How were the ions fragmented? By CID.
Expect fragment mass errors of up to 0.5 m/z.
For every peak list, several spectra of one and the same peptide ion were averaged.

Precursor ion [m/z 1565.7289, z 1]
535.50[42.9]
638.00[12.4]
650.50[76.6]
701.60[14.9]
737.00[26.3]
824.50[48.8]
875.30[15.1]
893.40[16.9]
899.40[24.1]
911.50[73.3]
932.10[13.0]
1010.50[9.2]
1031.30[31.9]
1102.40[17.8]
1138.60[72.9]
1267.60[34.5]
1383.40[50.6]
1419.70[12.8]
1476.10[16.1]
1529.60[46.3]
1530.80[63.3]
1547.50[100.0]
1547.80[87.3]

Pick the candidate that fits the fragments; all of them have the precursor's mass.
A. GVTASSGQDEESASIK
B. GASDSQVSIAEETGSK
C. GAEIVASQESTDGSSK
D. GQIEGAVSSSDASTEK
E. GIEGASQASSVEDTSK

D, that is, GQIEGAVSSSDASTEK.

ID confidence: 99%
Labelled peaks:
y5	535.50
y6	650.50
y8	824.50
y9-H2O	893.40
y9	911.50
y10	1010.50
b11	1031.30
b12	1102.40
y12	1138.60
y13	1267.60
b15	1419.70
prec-H2O	1547.80